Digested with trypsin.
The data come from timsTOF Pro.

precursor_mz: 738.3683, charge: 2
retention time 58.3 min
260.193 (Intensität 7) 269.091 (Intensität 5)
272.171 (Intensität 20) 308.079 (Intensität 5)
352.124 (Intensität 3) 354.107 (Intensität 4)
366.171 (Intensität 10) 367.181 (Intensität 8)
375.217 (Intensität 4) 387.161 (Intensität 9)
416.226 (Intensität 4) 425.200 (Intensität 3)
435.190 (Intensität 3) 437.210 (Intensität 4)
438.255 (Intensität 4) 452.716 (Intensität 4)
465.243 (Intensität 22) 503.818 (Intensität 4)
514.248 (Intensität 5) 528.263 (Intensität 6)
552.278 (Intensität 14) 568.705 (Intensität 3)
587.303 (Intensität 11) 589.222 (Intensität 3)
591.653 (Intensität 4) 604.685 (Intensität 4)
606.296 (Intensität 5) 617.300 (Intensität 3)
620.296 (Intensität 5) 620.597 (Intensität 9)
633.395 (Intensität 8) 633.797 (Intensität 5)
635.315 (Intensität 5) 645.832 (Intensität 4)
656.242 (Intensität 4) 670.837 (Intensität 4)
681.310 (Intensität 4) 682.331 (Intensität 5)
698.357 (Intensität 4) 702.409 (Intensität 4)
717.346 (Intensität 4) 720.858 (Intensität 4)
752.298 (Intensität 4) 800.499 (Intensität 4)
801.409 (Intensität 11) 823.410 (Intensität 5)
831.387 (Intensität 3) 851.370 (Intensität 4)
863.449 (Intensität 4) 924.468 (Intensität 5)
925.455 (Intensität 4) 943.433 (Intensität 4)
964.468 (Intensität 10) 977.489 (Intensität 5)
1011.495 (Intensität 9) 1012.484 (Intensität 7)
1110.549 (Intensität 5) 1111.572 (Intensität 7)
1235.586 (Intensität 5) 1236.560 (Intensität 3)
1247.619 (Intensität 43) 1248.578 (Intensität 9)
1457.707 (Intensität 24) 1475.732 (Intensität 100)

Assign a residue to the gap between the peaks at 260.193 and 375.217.
Delta = 115.024; match: aspartate (D) (residue mass 115.027).

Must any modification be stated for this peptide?
No, there is none to report.

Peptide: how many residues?
Length: 13 residues.

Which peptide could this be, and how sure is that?
DLHVSTAEFTDLK - very strong, 99%

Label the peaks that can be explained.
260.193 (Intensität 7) [y2] 269.091 (Intensität 5) [unassigned]
272.171 (Intensität 20) [unassigned] 308.079 (Intensität 5) [unassigned]
352.124 (Intensität 3) [unassigned] 354.107 (Intensität 4) [unassigned]
366.171 (Intensität 10) [b3] 367.181 (Intensität 8) [unassigned]
375.217 (Intensität 4) [y3] 387.161 (Intensität 9) [unassigned]
416.226 (Intensität 4) [unassigned] 425.200 (Intensität 3) [unassigned]
435.190 (Intensität 3) [unassigned] 437.210 (Intensität 4) [unassigned]
438.255 (Intensität 4) [unassigned] 452.716 (Intensität 4) [unassigned]
465.243 (Intensität 22) [b4] 503.818 (Intensität 4) [unassigned]
514.248 (Intensität 5) [unassigned] 528.263 (Intensität 6) [unassigned]
552.278 (Intensität 14) [b5] 568.705 (Intensität 3) [unassigned]
587.303 (Intensität 11) [unassigned] 589.222 (Intensität 3) [unassigned]
591.653 (Intensität 4) [unassigned] 604.685 (Intensität 4) [unassigned]
606.296 (Intensität 5) [y5-17] 617.300 (Intensität 3) [unassigned]
620.296 (Intensität 5) [unassigned] 620.597 (Intensität 9) [unassigned]
633.395 (Intensität 8) [unassigned] 633.797 (Intensität 5) [unassigned]
635.315 (Intensität 5) [b6-18] 645.832 (Intensität 4) [unassigned]
656.242 (Intensität 4) [unassigned] 670.837 (Intensität 4) [unassigned]
681.310 (Intensität 4) [unassigned] 682.331 (Intensität 5) [unassigned]
698.357 (Intensität 4) [unassigned] 702.409 (Intensität 4) [unassigned]
717.346 (Intensität 4) [unassigned] 720.858 (Intensität 4) [unassigned]
752.298 (Intensität 4) [unassigned] 800.499 (Intensität 4) [unassigned]
801.409 (Intensität 11) [unassigned] 823.410 (Intensität 5) [y7]
831.387 (Intensität 3) [unassigned] 851.370 (Intensität 4) [unassigned]
863.449 (Intensität 4) [unassigned] 924.468 (Intensität 5) [y8]
925.455 (Intensität 4) [unassigned] 943.433 (Intensität 4) [unassigned]
964.468 (Intensität 10) [unassigned] 977.489 (Intensität 5) [unassigned]
1011.495 (Intensität 9) [y9] 1012.484 (Intensität 7) [unassigned]
1110.549 (Intensität 5) [y10] 1111.572 (Intensität 7) [unassigned]
1235.586 (Intensität 5) [unassigned] 1236.560 (Intensität 3) [unassigned]
1247.619 (Intensität 43) [y11] 1248.578 (Intensität 9) [unassigned]
1457.707 (Intensität 24) [unassigned] 1475.732 (Intensität 100) [prec]

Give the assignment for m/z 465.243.
For m/z 465.243, the assignment is b4: the first 4 residues (DLHV), charge 1+.

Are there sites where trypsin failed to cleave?
None present.

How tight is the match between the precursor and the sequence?
Error in ppm: -5.6 (calculated m/z 738.3725).

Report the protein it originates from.
Centromere/kinetochore protein zw10 homolog (ZW10, A0AAF6DLP6), residues 84 to 96.